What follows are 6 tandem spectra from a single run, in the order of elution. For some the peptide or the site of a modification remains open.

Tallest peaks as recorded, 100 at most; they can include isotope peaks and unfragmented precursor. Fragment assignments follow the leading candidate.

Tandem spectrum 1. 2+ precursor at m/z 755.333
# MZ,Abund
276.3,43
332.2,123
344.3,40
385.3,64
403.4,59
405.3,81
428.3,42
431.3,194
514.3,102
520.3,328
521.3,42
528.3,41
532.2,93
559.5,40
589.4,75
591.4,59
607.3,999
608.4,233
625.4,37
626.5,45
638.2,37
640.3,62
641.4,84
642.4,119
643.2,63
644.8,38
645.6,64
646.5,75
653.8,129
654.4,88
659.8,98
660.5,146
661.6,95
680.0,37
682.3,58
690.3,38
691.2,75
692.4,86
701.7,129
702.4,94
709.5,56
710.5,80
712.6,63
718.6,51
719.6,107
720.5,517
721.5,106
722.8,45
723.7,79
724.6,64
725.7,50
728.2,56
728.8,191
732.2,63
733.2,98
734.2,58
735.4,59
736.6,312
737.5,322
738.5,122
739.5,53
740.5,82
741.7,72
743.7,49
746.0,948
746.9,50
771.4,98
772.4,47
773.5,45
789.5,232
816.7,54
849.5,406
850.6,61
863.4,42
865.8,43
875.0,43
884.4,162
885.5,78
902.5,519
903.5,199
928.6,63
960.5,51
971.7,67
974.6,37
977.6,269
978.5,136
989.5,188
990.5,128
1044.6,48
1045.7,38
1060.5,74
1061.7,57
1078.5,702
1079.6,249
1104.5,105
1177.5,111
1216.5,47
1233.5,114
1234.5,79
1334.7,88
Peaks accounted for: 276.3 y2 +TR, 405.3 y3 +E, 520.3 y4 +D, 607.3 y5 +S, 720.5 y6 +I, 849.5 y7 +E, 977.6 y8 +Q, 1078.5 y9 +T, 1177.5 y10 +V, 653.8 y11^2 +E, 332.2 b3 +SDE, 431.3 b4 +V, 532.2 b5 +T, 660.5 b6 +Q, 789.5 b7 +E, 902.5 b8 +I, 989.5 b9 +S, 1104.5 b10 +D, 1233.5 b11 +E, 1334.7 b12 +T, 1060.5 y9-18, 514.3 b5-18, 642.4 b6-18, 771.4 b7-18, 884.4 b8-18, 1216.5 b11-17, 746.0 precursor-18^2, 521.3 y4 isotope, 608.4 y5 isotope, 643.2 b6-18 isotope, 721.5 y6 isotope, 850.6 y7 isotope, 903.5 b8 isotope, 978.5 y8 isotope, 990.5 b9 isotope, 1061.7 y9-18 isotope, 1079.6 y9 isotope, 1234.5 b11 isotope
Proposed peptide: SDEVTQEISDETR as its M+1 isotope
Probability correct: 90%
Modified residues: none | Cleavages seen: 11 of 12 | From protein: Mitogen-activated protein kinase kinase kinase kinase 5 (Map4k5, Q8BPM2) | Organism: Mus musculus

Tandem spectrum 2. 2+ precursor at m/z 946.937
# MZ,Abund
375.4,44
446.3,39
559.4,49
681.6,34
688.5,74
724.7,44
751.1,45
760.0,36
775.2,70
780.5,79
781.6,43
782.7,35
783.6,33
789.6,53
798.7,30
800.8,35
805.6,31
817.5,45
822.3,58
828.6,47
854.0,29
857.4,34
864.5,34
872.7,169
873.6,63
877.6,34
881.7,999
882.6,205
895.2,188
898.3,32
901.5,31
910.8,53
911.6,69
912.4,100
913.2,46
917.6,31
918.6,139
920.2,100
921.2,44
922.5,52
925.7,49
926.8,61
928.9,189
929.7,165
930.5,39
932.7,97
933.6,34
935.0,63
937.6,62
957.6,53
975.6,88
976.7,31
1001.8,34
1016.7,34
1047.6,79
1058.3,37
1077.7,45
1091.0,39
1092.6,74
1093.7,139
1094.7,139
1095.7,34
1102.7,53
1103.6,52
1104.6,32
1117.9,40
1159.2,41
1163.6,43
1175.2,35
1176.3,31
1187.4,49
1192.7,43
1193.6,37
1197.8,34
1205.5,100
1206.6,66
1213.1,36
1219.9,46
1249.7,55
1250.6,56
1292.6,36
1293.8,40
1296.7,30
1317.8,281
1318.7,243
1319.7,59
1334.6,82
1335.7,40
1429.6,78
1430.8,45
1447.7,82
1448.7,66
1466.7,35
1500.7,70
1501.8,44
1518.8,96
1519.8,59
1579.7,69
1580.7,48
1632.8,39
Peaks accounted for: 375.4 y3 +NEI, 446.3 y4 +A, 559.4 y5 +L, 817.5 y7 +EE, 918.6 y8 +T, 1047.6 y9 +E, 1292.6 y12 +SSA, 1579.7 y15 +N(deam)GD, 975.6 b10, 1334.6 b13 +TEE, 1447.7 b14 +L, 1518.8 b15 +A, 1632.8 b16 +N, 901.5 y8-17, 957.6 b10-18, 1317.8 b13-17, 1500.7 b15-18, 881.7 y17-18^2 or b17^2, 1205.5 b12 or y11, 976.7 b10 isotope, 1318.7 b13-17 isotope, 1335.7 b13 isotope, 1448.7 b14 isotope, 1519.8 b15 isotope, 1580.7 y15 isotope
Proposed peptide: ITVN(deam)GDSSAETEELANEI
Probability correct: 60%

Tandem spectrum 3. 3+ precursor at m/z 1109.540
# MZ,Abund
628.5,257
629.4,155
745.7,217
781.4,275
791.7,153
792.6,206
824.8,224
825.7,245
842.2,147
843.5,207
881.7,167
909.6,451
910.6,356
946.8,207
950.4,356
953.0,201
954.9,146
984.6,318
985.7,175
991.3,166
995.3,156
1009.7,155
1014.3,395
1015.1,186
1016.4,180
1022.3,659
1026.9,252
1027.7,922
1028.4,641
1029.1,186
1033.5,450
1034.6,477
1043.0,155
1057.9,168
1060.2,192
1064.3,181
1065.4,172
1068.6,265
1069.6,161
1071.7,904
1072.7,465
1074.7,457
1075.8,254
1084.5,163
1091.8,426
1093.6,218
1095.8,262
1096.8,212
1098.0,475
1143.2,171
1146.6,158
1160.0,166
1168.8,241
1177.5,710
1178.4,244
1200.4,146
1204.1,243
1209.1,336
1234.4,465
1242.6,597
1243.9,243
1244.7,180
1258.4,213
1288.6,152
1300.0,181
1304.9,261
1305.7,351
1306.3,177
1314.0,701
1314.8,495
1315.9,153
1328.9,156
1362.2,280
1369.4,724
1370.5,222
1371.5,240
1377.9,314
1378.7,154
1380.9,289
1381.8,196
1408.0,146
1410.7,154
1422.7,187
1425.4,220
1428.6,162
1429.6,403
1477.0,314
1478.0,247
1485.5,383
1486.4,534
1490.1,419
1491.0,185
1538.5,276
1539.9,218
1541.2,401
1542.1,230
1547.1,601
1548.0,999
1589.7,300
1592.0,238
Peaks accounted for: 1009.7 y9, 1146.6 y10 +H, 781.4 y14^2, 881.7 y16^2 +LS, 950.4 y17^2 +H, 1014.3 y18^2 +E, 1064.3 y19^2 +V, 1177.5 y21^2 +LN, 1234.4 y22^2 +L, 1314.0 y23^2 +C(cam), 1485.5 y26^2 +NTQ, 1209.1 b21^2, 1380.9 b24^2 +TLQ(deam), 1490.1 b26^2 +FA, 1547.1 b27^2 +D, 1410.7 b12-18, 1033.5 y27^3 or b18-18^2, 1428.6 b12 or y25^2
Proposed peptide: DIQNTQC(cam)LLNVEHLSASC(cam)PHVTLQ(deam)FADSK
Probability correct: 90%
Modified residues: carbamidomethylation on C7, carbamidomethylation on C18 and deamidation on Q24 | Cleavages seen: 15 of 28 | From protein: Staphylococcal nuclease domain-containing protein 1 (Snd1, Q78PY7) | Organism: Mus musculus

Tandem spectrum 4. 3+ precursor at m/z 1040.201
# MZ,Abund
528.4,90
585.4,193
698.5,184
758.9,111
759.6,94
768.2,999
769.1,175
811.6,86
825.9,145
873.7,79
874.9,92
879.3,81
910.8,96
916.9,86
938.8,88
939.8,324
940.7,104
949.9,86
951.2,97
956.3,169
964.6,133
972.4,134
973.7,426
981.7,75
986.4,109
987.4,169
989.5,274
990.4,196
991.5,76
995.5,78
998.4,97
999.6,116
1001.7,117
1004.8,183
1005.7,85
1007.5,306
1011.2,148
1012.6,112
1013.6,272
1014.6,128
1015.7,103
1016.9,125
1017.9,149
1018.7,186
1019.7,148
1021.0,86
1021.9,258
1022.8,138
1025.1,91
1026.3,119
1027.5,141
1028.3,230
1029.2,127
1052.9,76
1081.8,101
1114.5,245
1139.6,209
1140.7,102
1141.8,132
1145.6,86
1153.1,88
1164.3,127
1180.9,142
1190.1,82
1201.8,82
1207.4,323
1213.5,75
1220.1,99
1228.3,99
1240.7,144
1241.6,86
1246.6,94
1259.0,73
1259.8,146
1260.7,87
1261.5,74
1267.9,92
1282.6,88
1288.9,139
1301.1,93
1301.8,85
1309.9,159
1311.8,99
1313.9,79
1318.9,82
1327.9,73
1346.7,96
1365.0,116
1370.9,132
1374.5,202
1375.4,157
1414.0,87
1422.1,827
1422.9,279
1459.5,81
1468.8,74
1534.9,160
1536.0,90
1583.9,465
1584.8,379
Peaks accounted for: 528.4 y4, 585.4 y5 +G, 698.5 y6 +L, 811.6 y7 +L, 939.8 y8 +Q, 1052.9 y9 +L, 1139.6 y10 +S, 1309.9 y12 +GL, 768.2 y14^2 +PQ(deam), 825.9 y15^2 +D, 1164.3 y21^2, 1207.4 y22^2 +S, 973.7 y27^3, 1141.8 b11, 1240.7 b12 +V, 1468.8 b14 +EV, 1583.9 b15 +D, 1267.9 b24^2, 1365.0 b26^2 +GH, 1422.1 b27^2 +D, 873.7 b9-18, 981.7 b19-18^2, 1259.0 b24-18^2, 940.7 y8 isotope, 1140.7 y10 isotope, 1241.6 b12 isotope, 1584.8 b15 isotope
Proposed peptide: AEGLGNYSVHLVEVDPQ(deam)GLSLQLLGHDTR
Probability correct: 70%
Lower-ranked matches: AEGLGN(deam)YSVHLVEVDPQGLSLQLLGHDTR, probability 5%; AEGLGNYSVHLVEVDPQGLSLQ(deam)LLGHDTR, probability 5%
From protein: L-fucose kinase (Fcsk, Q7TMC8) | Organism: Mus musculus

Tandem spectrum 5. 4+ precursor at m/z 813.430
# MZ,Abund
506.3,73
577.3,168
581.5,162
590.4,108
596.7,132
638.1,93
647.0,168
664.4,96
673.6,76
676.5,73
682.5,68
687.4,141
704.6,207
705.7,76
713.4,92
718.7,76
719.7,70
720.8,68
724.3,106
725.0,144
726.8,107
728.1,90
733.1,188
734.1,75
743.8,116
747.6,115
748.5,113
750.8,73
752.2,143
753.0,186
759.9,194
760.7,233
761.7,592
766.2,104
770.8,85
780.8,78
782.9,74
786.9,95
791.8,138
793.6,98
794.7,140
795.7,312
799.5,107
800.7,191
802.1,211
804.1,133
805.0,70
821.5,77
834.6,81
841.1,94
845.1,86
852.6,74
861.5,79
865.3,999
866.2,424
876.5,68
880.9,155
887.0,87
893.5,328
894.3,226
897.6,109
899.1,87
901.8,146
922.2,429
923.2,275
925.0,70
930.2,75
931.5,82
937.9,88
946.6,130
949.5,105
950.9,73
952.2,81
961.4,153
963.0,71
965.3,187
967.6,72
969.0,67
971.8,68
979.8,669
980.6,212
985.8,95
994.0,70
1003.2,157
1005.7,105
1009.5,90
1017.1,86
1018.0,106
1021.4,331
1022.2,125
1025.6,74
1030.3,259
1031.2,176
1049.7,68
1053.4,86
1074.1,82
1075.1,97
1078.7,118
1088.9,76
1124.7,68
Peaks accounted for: 506.3 y4, 967.6 y8, 865.3 y15^2, 893.5 y16^2 +G, 922.2 y17^2 +G, 979.8 y18^2 +N(deam), 1030.3 y19^2 +T, 647.0 b11^2, 761.7 b14^2 +N(deam)GG, 1017.1 b19^2, 931.5 b8-18, 949.5 b8 or y8-18
Proposed peptide: LLNPHQVFELTN(deam)GGPLPGFHLFSQVPSFR as its M+1 isotope
Probability correct: 85%
Modified residues: deamidation on N12 | Cleavages seen: 8 of 28 | From protein: Diacylglycerol kinase theta (Dgkq, Q6P5E8) | Organism: Mus musculus

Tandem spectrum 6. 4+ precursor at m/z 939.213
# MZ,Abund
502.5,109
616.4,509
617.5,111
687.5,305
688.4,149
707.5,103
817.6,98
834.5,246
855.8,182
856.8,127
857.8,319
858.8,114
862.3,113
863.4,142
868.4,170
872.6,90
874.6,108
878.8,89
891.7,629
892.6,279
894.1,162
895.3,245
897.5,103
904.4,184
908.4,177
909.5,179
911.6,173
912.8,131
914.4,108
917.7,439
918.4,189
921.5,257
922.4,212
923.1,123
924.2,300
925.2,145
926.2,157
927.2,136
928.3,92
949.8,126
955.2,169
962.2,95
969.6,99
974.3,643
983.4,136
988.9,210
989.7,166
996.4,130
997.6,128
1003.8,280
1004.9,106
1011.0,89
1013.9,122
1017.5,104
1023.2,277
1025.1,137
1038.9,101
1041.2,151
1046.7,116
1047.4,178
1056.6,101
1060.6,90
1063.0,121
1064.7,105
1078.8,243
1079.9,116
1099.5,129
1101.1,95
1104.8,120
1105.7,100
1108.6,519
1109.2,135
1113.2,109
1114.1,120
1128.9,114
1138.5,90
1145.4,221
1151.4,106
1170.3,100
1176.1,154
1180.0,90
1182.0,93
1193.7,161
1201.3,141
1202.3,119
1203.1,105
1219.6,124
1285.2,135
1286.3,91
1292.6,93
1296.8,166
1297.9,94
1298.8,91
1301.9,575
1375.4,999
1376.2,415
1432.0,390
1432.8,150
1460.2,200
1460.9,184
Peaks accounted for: 502.5 y4, 616.4 y5 +N, 687.5 y6 +A, 834.5 y7 +F, 891.7 y8 +G, 1056.6 b9, 917.7 b23^3, 1460.9 b25^2 +IG, 974.3 b25^3, 617.5 y5 isotope, 688.4 y6 isotope, 892.6 y8 isotope
Proposed peptide: TKEQVMLLIDIELAYMN(deam)TNHEDFIGFANAQQR
Probability correct: 45%
Lower-ranked matches: TKEQVMLLIDIELAYMNTN(deam)HEDFIGFANAQQR, probability 30%; TKEQVMLLIDIELAYMNTNHEDFIGFANAQQR as its M+1 isotope, probability 15%
From protein: Dynamin-1 (Dnm1, P39053) | Organism: Mus musculus

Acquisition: The analysed material came from Mus musculus. Experimental condition: run type: fraction series; material: brain; extract: whole proteome, in-gel tryptic digest; fraction: 5. The protease used was trypsin. Fragmentation: CID; instrument: LTQ Orbitrap. MS2 resolution: low (0.5 m/z tolerance).